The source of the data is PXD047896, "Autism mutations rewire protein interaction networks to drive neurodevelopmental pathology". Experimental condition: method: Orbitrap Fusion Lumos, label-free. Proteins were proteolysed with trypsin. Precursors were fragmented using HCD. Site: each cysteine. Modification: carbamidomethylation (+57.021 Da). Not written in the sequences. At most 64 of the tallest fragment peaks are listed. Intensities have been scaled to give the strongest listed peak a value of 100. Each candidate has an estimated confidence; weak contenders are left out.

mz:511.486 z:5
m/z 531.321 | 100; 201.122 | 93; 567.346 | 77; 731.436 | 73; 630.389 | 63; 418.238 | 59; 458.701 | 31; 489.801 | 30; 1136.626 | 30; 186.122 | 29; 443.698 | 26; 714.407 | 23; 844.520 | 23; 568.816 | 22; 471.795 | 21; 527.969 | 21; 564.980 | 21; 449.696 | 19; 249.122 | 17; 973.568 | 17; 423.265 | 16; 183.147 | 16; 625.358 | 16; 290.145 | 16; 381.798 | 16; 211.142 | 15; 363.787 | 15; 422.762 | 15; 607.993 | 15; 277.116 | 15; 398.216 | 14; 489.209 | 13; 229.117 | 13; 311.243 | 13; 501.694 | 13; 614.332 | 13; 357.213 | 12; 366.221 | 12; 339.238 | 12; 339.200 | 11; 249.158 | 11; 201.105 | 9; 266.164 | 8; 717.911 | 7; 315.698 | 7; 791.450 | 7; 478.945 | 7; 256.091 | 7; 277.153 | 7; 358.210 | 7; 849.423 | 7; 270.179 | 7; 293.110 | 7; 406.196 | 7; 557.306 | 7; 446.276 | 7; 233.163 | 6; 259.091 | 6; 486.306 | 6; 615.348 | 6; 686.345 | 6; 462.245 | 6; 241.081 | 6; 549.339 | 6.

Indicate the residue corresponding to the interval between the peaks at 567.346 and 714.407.
Delta = 147.061; match: phenylalanine (F) (residue mass 147.068).

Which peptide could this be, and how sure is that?
1. DLKPLFEEFGKIYELTVLKDR | 0.99

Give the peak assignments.
183.147 → internal PL-28
186.122 → internal GK
201.122 → a2
211.142 → internal PL
229.117 → b2
241.081 → internal EE-18
249.122 → internal FE-28
249.158 → internal IY-28
259.091 → internal EE
266.164 → y4(2+)
277.116 → internal FE
277.153 → internal IY
290.145 → y2
293.110 → internal YE
315.698 → y5(2+)
339.200 → b3-18
339.238 → internal LKP
357.213 → b3
358.210 → internal PLF
366.221 → y6(2+)
406.196 → internal IYE
418.238 → y3
422.762 → y7(2+)
446.276 → internal FGKI
478.945 → y12(3+)
486.306 → internal KPLF
527.969 → y13(3+)
531.321 → y4
549.339 → b5-18
567.346 → b5
568.816 → y9(2+)
625.358 → y10(2+)
630.389 → y5
714.407 → b6
717.911 → y12(2+)
731.436 → y6
791.450 → y13(2+)
844.520 → y7
973.568 → y8
1136.626 → y9

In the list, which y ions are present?
y2, y3, y4, y5, y6, y7, y8, y9, y10, y12 and y13.

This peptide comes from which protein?
CUGBP Elav-like family member 4 (CELF4, Q9BZC1), residues 69 to 89.

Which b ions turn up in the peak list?
b2, b3, b5 and b6.

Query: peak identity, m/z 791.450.
The ion at m/z 791.450 is y13(2+), corresponding to the last 13 residues (FGKIYELTVLKDR), charge 2+.